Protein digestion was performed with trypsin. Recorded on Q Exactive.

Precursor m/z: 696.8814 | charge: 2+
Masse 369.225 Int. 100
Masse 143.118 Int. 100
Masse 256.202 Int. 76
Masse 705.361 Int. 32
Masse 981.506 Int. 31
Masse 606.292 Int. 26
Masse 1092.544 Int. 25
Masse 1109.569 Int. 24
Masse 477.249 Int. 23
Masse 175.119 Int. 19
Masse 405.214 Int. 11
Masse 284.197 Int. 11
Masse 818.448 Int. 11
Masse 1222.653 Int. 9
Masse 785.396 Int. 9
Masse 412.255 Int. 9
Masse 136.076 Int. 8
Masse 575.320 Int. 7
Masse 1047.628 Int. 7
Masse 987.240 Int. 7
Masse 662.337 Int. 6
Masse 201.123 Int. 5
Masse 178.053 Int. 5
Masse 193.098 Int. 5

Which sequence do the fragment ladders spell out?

The precursor appears at m/z 696.8814 with charge 2+; its neutral mass is 1391.748 Da.

y ions read from the C-terminal end; the starting point is water plus a proton (19.018):
y(n) 477.249: +458.231 = residues left unassigned
y(n) 606.292: +129.043 = E
y(n) 705.361: +99.069 = V
y(n) 818.448: +113.087 = L/I
y(n) 981.506: +163.058 = Y
y(n) 1109.569: +128.063 = Q
y(n) 1222.653: +113.084 = L/I
Last y ion to whole peptide (MH+): 170.10 = L/I with the terminal +57.02

b-ion ladder, read starting at the N-terminus, from a single proton (1.007):
b(n) 284.197: +283.190 = residues left unassigned
b(n) 412.255: +128.058 = Q
b(n) 575.320: +163.065 = Y

These steps get as far as [+57.0215]-LLQYLVE[gap 458.231], leaving the gaps open. L = Leu or Ile.

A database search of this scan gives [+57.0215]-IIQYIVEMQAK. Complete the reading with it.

458.231: MQAK, 458.231 by calculation
Calculated mass 1391.748 Da; observed 1391.748 Da.

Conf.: 85%
Explained peaks: 136.076 [Imm-Y]; 143.118 [a(1)]; 201.123 [y(2)-NH3]; 256.202 [a(2)]; 284.197 [b(2)]; 405.214 [int IQY]; 412.255 [b(3)]; 477.249 [y(4)]; 575.320 [b(4)]; 606.292 [y(5)]; 705.361 [y(6)]; 818.448 [y(7)]; 981.506 [y(8)]; 1092.544 [y(9)-NH3]; 1109.569 [y(9)]; 1222.653 [y(10)]